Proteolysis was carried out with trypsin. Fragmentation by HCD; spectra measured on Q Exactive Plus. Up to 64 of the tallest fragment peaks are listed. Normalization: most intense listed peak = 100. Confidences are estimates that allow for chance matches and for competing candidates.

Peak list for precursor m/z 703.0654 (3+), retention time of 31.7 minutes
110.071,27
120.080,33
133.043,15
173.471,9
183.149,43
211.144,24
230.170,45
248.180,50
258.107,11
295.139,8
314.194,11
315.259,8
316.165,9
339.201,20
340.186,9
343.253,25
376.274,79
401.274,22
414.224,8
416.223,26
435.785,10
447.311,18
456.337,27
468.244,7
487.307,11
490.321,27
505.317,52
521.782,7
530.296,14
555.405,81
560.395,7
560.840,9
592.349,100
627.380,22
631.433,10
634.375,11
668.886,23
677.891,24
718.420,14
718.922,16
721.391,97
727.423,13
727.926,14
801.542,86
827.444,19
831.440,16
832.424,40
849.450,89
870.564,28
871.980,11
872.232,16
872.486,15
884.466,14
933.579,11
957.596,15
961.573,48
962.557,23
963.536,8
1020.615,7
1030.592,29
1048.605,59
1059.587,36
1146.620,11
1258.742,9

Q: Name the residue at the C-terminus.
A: Lysine, i.e. K.

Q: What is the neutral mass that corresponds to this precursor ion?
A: A neutral mass of 2106.174 Da follows from (m/z − 1.00728) × 3.

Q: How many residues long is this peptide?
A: A total of 14 residues.

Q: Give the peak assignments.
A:
592.349 → y3
721.391 → y4
849.450 → y5
801.542 → b5
555.405 → b3
376.274 → y1
1048.605 → b7
505.317 → y2
961.573 → b6
230.170 → tag ion
183.149 → int PI-CO
832.424 → y5-NH3
1059.587 → y7
120.080 → imm. F
1030.592 → b7-H2O
456.337 → b2
416.223 → y5-H2O++
343.253 → b1
211.144 → int PI
339.201 → int PIQ
831.440 → y5-H2O
133.043 → imm. C(cam)
530.296 → y7++
933.579 → a6
487.307 → y2-H2O
258.107 → int QE
1146.620 → y8
1258.742 → b9
315.259 → a1
1020.615 → a7
521.782 → y7-NH3++
468.244 → int PIQE

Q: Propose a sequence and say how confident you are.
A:
  (tmt)-IIVFVC(cam)SPIQESEK(tmt) (0.99)

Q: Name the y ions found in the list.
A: y1, y2, y3, y4, y5, y7 and y8.

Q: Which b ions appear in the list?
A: b1, b2, b3, b5, b6, b7 and b9.